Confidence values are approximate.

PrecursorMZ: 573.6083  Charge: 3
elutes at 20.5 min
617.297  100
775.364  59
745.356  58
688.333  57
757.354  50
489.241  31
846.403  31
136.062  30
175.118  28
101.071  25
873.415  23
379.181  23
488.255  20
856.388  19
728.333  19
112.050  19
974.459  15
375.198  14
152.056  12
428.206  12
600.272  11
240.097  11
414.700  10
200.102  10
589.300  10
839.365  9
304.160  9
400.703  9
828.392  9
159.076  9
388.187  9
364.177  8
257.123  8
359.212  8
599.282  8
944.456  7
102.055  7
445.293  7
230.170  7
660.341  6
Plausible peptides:
- [TMT6plex]-EEEASAQQQNAER | 0.90
Precursor error: -2.3 ppm
Intensity explained: 83%
Backbone bonds with an ion: 11 of 12
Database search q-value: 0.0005
Precursor neutral mass: 1717.803 Da
Fragment assignments: y1 +R at 175.118; y2 +E at 304.160; y3 +A at 375.198; y4 +N at 489.241; y6 +QQ at 745.356; y7 +Q at 873.415; y8 +A at 944.456; b1 +[TMT6plex]-E at 359.212; b2 +E at 488.255; b3 +E at 617.297; b4 +A at 688.333; b5 +S at 775.364; b6 +A at 846.403; b7 +Q at 974.459; y5-NH3 at 600.272; y6-NH3 at 728.333; y6-H2O++ at 364.177; y7-NH3 at 856.388; y7-H2O++ at 428.206; b3-H2O at 599.282; b5-H2O at 757.354; b6-H2O at 828.392; a3 at 589.300; a4 at 660.341; int(AS) at 159.076; int(AQ) at 200.102; int(QQ) at 257.123; imm Q at 101.071; imm E at 102.055; tag ion at 230.170

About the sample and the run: Protein cleavage by trypsin. Fragmented using HCD.